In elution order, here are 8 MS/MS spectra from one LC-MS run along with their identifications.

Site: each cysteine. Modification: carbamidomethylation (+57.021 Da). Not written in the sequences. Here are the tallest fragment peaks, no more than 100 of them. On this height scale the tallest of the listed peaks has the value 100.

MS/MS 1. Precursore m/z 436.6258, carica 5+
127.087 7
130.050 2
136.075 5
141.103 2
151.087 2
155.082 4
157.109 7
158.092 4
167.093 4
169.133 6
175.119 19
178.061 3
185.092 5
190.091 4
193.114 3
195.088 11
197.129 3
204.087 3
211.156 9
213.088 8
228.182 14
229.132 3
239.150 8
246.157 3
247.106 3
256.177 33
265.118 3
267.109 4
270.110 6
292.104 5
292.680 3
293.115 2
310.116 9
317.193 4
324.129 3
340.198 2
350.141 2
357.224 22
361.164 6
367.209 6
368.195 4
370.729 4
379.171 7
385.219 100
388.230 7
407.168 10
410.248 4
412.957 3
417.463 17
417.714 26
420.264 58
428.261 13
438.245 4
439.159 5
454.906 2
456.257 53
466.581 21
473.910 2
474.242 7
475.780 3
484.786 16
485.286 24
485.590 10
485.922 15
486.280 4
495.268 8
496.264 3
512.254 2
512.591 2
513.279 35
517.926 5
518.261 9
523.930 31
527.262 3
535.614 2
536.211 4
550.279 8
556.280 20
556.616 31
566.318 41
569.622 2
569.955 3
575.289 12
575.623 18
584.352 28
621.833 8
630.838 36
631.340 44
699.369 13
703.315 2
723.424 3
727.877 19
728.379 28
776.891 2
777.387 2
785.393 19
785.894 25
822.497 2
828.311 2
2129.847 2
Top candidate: RVEAGPDGHEYEVRPVAAAR - 0.99
Theoretical neutral mass: 2178.0930 Da
Assigned peaks:
b3: 385.219
y8^2+: 420.264
b4: 456.257
y11^2+ iso1: 631.340
y10^2+: 566.318
y11^2+: 630.838
b5: 513.279
b2: 256.177
y14^3+: 523.930
y15^3+ iso1: 556.616
y6: 584.352
y13^2+ iso1: 728.379
y14^2+ iso1: 785.894
a5: 485.286
a3: 357.224
y12^3+: 466.581
y15^3+: 556.280
y14^2+: 785.393
y1: 175.119
y13^2+: 727.877
y16^3+ iso1: 575.623
y9^2+: 484.786
y13^3+ iso1: 485.922
a2: 228.182
a4: 428.261
y12^2+: 699.369
y16^3+: 575.289
int. GH: 195.088
y13^3+: 485.590
int. PDGH: 407.168
int. DGH: 310.116
b2-NH3: 239.150
y11-H2O^2+: 621.833
b5-H2O: 495.268
int. PD: 213.088
y1-H2O: 157.109
int. GP-CO: 127.087
y4: 388.230
int. PV-CO: 169.133
b3-H2O: 367.209
int. GPD: 270.110
imm(Y): 136.075
int. PD-CO: 185.092
int. DGHE: 439.159
int. GH-CO: 167.093
y3: 317.193
b3-NH3: 368.195
a5 iso1: 486.280
y1-NH3: 158.092
int. GP: 155.082
b4-H2O: 438.245
int. PDGHE: 536.211
int. HE: 267.109
y7^2+: 370.729
int. GHE: 324.129
int. PV: 197.129
y7-NH3: 723.424
y9-H2O^2+: 475.780
y6^2+: 292.680
y2: 246.157
int. EY-CO: 265.118
b5-H2O iso1: 496.264
y2-NH3: 229.132
b3^2+: 193.114
int. EY: 293.115
y8-NH3: 822.497

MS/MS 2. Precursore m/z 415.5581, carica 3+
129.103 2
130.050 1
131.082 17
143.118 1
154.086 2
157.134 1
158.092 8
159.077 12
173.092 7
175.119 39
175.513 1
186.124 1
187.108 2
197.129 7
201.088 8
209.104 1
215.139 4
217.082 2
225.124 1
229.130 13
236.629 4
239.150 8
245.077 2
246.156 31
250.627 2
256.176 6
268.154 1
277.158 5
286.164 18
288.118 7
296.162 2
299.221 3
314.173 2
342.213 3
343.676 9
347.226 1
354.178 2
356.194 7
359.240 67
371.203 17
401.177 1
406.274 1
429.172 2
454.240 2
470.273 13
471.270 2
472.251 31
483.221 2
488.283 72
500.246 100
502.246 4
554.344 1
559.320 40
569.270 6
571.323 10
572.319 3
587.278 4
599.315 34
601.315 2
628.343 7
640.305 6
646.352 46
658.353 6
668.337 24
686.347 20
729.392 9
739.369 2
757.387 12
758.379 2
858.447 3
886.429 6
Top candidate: VRDEVSAELAR - 0.99
Theoretical neutral mass: 1243.6521 Da
Assigned peaks:
b4: 500.246
y4: 488.283
y3: 359.240
y6: 646.352
y5: 559.320
y1: 175.119
b5: 599.315
a4: 472.251
y2: 246.156
b6-H2O: 668.337
b6: 686.347
b3: 371.203
int. SA-CO: 131.082
y2-NH3: 229.130
y4-H2O: 470.273
int. SA: 159.077
b7: 757.387
a5: 571.323
a7: 729.392
b6^2+: 343.676
y1-NH3: 158.092
b2-NH3: 239.150
int. AE: 201.088
int. AE-CO: 173.092
y6-H2O: 628.343
int. SAE: 288.118
a6: 658.353
b2: 256.176
b8: 886.429
a5 iso1: 572.319
y3-NH3: 342.213
b4-NH3: 483.221
b4^2+: 250.627
int. AEL: 314.173
y4-H2O iso1: 471.270
b3-NH3: 354.178
b7 iso1: 758.379
int. DE-CO: 217.082
int. AEL-H2O: 296.162
int. VS: 187.108
b7-H2O: 739.369
int. DE: 245.077
int. RDE: 401.177

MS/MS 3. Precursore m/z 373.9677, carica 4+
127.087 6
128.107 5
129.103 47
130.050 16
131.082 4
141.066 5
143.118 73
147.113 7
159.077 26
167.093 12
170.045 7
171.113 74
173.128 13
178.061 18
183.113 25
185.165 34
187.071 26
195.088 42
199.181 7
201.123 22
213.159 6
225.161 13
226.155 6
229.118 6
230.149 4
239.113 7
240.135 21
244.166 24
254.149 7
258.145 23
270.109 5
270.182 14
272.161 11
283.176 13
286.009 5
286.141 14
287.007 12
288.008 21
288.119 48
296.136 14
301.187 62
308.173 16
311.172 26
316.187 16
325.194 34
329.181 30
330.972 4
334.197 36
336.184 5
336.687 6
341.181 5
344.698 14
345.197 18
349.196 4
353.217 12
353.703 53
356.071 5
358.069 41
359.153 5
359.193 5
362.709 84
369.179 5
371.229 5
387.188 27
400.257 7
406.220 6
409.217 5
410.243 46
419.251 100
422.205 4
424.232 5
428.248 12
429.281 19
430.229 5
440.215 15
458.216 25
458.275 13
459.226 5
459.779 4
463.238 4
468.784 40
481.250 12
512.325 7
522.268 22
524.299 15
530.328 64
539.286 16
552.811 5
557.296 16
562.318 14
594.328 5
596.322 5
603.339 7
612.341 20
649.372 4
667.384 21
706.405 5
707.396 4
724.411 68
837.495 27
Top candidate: VAVTGEVLGHTKGPK - 0.99
Theoretical neutral mass: 1491.8409 Da
Assigned peaks:
y8^2+: 419.251
y7^2+: 362.709
b2: 171.113
a2: 143.118
y7: 724.411
y5: 530.328
y3: 301.187
y7-H2O^2+: 353.703
int. TGE: 288.119
y1-H2O: 129.103
b5-H2O: 410.243
int. GH: 195.088
y9^2+: 468.784
y6^2+: 334.197
int. VL-CO: 185.165
y6-H2O^2+: 325.194
int. AVTG: 329.181
y8: 837.495
int. VTGE: 387.188
int. GE: 187.071
int. TG: 159.077
int. VT-H2O: 183.113
y2: 244.166
int. VTG: 258.145
int. VT: 201.123
int. VTG-H2O: 240.135
y6: 667.384
y12^2+: 612.341
y4: 429.281
b6-H2O: 539.286
b6: 557.296
int. LGH: 308.173
y10-H2O^2+: 524.299
b3: 270.182
int. GEV: 286.141
int. GHT: 296.136
int. VT-CO: 173.128
y3-H2O: 283.176
b4-H2O: 353.217
b5: 428.248
int. GH-CO: 167.093
int. AVT: 272.161
int. AVT-H2O: 254.149
y12-H2O^2+: 603.339
y1: 147.113
int. HT: 239.113
a5: 400.257
int. VL: 213.159
y2-H2O: 226.155
int. EV: 229.118
y11-H2O^2+: 552.811
y7-H2O: 706.405
int. GHTK: 424.232
int. TG-H2O: 141.066
int. LGHT: 409.217
int. TGE-H2O: 270.109
b4: 371.229
y9-H2O^2+: 459.779
y7-H2O iso1: 707.396
y6-H2O: 649.372
int. TG-CO: 131.082
y14^4+: 349.196
int. TK: 230.149

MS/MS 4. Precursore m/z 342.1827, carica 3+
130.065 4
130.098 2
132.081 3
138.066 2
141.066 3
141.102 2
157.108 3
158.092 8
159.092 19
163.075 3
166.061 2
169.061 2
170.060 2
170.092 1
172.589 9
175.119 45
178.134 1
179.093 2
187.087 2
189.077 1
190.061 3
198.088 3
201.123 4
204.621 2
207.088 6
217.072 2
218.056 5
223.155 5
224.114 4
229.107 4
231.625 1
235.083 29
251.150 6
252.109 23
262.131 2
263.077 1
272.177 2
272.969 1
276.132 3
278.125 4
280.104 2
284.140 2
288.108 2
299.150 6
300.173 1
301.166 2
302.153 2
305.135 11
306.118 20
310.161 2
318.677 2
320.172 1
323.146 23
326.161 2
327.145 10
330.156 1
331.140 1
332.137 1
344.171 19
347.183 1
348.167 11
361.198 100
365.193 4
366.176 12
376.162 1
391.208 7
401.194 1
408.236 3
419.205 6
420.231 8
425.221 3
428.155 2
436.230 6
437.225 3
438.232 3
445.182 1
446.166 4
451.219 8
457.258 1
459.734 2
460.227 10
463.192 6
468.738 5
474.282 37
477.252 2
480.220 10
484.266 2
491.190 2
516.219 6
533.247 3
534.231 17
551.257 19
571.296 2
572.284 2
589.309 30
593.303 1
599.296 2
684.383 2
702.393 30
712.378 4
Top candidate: ANHLDIWR - 0.99
Theoretical neutral mass: 1023.5250 Da
Assigned peaks:
y2: 361.198
y1: 175.119
y3: 474.282
y4: 589.309
y5: 702.393
int. NH: 252.109
b3: 323.146
b3-NH3: 306.118
imm(W): 159.092
b5: 551.257
y2-NH3: 344.171
b5-NH3: 534.231
int. HLD: 366.176
b3-H2O: 305.135
int. NHLD: 480.220
y2-NH3^2+: 172.589
y6^2+: 420.231
a2: 158.092
int. HL: 251.150
b4: 436.230
b4-NH3: 419.205
int. HL-CO: 223.155
y7-NH3^2+: 468.738
int. NHL: 365.193
int. NH-CO: 224.114
b5-H2O: 533.247
b5^2+: 276.132
y1-H2O: 157.108
a4: 408.236
y4-NH3: 572.284
y5-H2O: 684.383
y7^2+: 477.252
y4-H2O: 571.296
int. IW-CO: 272.177
b2-NH3: 169.061
y3-NH3: 457.258
int. IW: 300.173

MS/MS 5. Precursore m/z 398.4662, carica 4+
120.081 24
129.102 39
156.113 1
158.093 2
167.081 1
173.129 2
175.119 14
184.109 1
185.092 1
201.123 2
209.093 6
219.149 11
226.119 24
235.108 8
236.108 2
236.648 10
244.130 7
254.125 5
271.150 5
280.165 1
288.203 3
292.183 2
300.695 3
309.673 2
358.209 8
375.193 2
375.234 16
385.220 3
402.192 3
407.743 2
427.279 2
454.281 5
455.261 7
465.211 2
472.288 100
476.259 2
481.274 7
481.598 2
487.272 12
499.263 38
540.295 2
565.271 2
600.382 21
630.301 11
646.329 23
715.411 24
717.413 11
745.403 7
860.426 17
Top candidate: MNRLDFVDKPSLR - 0.99
Theoretical neutral mass: 1589.8348 Da
Assigned peaks:
y4: 472.288
int. NRLD: 499.263
imm(F): 120.081
y6: 715.411
y5: 600.382
y3: 375.234
y1: 175.119
y12^3+: 487.272
b5: 630.301
y4^2+: 236.648
y6^2+: 358.209
y4-NH3: 455.261
int. DK: 244.130
y8^2+: 481.274
y4-H2O: 454.281
int. NR: 271.150
y2: 288.203
y5^2+: 300.695
int. RLD: 385.220
b3: 402.192
y1-NH3: 158.093
y7^2+: 407.743
int. SL: 201.123
y5-NH3^2+: 292.183
int. SL-CO: 173.129
int. PS: 185.092
int. PS-H2O: 167.081

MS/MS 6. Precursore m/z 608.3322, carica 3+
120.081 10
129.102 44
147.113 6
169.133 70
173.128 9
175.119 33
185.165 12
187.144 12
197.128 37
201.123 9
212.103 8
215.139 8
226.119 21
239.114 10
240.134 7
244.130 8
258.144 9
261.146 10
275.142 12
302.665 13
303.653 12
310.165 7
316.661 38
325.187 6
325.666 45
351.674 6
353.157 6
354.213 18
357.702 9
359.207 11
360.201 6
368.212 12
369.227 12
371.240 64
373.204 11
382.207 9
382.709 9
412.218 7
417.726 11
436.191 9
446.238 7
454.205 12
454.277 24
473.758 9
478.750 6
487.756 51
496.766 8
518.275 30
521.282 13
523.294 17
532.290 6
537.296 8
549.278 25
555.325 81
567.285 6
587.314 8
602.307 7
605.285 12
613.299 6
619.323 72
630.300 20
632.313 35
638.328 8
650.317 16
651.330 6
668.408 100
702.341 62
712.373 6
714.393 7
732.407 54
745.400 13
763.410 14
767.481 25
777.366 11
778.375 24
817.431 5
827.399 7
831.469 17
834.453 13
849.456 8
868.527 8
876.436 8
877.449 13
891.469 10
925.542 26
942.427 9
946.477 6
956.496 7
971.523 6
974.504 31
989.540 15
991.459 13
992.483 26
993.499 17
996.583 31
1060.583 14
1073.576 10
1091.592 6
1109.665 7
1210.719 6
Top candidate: PVSQHTIAGTVLTM[Oxidation]PVR - 0.99
Theoretical neutral mass: 1821.9771 Da
Assigned peaks:
y6-CH4SO: 668.408
y5-CH4SO: 555.325
y5: 619.323
a2: 169.133
y3: 371.240
y6: 732.407
b10-H2O^2+: 487.756
b6^2+: 325.666
b6-H2O^2+: 316.661
b2: 197.128
b6-H2O: 632.313
y1: 175.119
b10-H2O: 974.504
y10-CH4SO: 996.583
y4: 518.275
y9-CH4SO: 925.542
b5: 549.278
y7-CH4SO: 767.481
y4-CH4SO: 454.277
y3-NH3: 354.213
y7: 831.469
y9: 989.540
y10: 1060.583
b7: 763.410
a5: 521.282
b7-H2O: 745.400
b8: 834.453
b5^2+: 275.142
int. SQHT: 454.205
int. TI-CO: 187.144
b7-H2O^2+: 373.204
b8^2+: 417.726
b9: 891.469
int. HT: 239.114
b11-H2O: 1073.576
int. GTV: 258.144
int. TV-CO: 173.128
b7^2+: 382.207
y6-H2O^2+: 357.702
int. TV: 201.123
b10^2+: 496.766
int. TI: 215.139
y8-CH4SO: 868.527
b9^2+: 446.238
y11-CH4SO: 1109.665
y6-H2O: 714.393
b4: 412.218
int. GTV-H2O: 240.134
y5^2+: 310.165
b11: 1091.592
y12-CH4SO: 1210.719
int. SQH: 353.157

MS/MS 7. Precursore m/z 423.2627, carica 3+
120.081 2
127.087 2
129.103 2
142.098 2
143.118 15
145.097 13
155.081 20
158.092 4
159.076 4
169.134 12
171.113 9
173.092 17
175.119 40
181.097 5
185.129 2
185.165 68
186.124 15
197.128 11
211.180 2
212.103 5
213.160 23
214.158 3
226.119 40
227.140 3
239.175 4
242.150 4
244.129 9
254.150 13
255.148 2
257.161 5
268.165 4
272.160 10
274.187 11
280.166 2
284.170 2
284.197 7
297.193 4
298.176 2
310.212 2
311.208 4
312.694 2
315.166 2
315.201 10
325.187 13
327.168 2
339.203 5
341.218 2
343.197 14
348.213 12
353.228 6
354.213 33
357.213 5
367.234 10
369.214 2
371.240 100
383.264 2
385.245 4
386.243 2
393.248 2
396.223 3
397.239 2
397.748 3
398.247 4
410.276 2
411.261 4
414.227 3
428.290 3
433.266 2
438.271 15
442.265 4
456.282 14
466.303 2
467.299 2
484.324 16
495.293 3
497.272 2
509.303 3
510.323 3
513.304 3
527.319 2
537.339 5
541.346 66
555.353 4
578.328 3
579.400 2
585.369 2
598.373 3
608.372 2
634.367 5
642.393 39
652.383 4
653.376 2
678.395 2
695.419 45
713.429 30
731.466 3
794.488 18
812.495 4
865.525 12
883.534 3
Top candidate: LVATAVATGLPVR - 0.99
Theoretical neutral mass: 1266.7660 Da
Assigned peaks:
y3: 371.240
a2: 185.165
y5: 541.346
y7-H2O: 695.419
int. ATA-H2O: 226.119
y1: 175.119
y6: 642.393
y3-NH3: 354.213
y7: 713.429
b2: 213.160
int. AT-H2O: 155.081
y8-H2O: 794.488
int. AT: 173.092
y4: 484.324
y3^2+: 186.124
int. VA-CO: 143.118
b5-H2O: 438.271
int. VATA: 343.197
b5: 456.282
int. AT-CO: 145.097
int. VAT-H2O: 254.150
y7-H2O^2+: 348.213
int. PV-CO: 169.134
y9-H2O: 865.525
y2: 274.187
int. PV: 197.128
b4-H2O: 367.234
int. VAT: 272.160
int. VA: 171.113
int. ATA: 244.129
b3: 284.197
y3-H2O: 353.228
b6-H2O: 537.339
y2-NH3: 257.161
y1-NH3: 158.092
y8: 812.495
b6: 555.353
int. TG: 159.076
int. GLP: 268.165
b4: 385.245
int. AVA: 242.150
a5: 428.290
y9: 883.534
y8-H2O^2+: 397.748
y4-NH3: 467.299
int. VAT-H2O iso1: 255.148
y6-H2O^2+: 312.694
y9-H2O^2+: 433.266
b4 iso1: 386.243
int. TGLP: 369.214
b7-H2O: 608.372
int. LPV: 310.212

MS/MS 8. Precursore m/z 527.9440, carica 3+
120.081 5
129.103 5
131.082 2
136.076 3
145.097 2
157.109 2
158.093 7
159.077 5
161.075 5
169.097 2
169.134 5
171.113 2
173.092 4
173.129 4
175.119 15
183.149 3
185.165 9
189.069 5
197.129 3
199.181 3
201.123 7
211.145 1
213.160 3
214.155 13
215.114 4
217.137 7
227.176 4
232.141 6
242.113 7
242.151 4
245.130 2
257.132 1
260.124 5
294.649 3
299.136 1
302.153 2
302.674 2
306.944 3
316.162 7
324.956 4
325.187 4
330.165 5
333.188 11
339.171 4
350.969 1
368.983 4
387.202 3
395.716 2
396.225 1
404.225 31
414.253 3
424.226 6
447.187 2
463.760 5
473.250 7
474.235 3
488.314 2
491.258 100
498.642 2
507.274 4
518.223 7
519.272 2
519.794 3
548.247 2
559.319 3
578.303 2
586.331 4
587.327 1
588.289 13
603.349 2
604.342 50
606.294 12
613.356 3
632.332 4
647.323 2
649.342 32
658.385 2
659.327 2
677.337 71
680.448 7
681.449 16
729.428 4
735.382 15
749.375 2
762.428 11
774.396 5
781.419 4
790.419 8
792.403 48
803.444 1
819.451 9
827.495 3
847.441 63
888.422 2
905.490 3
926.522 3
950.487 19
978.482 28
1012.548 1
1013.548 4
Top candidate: RFASGSALGMLSATGR - 0.99
Theoretical neutral mass: 1580.8093 Da
Assigned peaks:
y5: 491.258
b7: 677.337
b9: 847.441
y6: 604.342
y8: 792.403
a7: 649.342
y4: 404.225
b10: 978.482
a10: 950.487
y1: 175.119
y7: 735.382
b6-H2O: 588.289
b6: 606.294
a8: 762.428
y3: 333.188
a9: 819.451
b8: 790.419
y5-H2O: 473.250
y3-NH3: 316.162
int. LS: 201.123
int. ML-CO: 217.137
int. SAT-H2O: 242.113
y1-NH3: 158.093
b9^2+: 424.226
y2: 232.141
int. SAT: 260.124
imm(F): 120.081
b7-H2O^2+: 330.165
int. GM: 189.069
y8-H2O: 774.396
int. GM-CO: 161.075
int. AS: 159.077
int. ALG: 242.151
y6-H2O: 586.331
y2-NH3: 215.114
b7^2+: 339.171
int. AT: 173.092
int. LS-CO: 173.129
y5-NH3: 474.235
b6-H2O^2+: 294.649
y9: 905.490
y4-NH3: 387.202
int. AS-CO: 131.082
a6: 578.303
int. AT-CO: 145.097
b7-H2O: 659.327
y1-H2O: 157.109
int. LG: 171.113
b5: 519.272
y6^2+: 302.674
int. LGM: 302.153
b8^2+: 395.716
int. ML: 245.130
y6-H2O iso1: 587.327
b8^2+ iso1: 396.225

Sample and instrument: Sample: Mycobacterium tuberculosis TBR27. The sample: material: inner membrane domain fraction; medium: Middlebrook 7H9 with OADC. The sample was digested using trypsin. The instrument in this experiment was Q Exactive.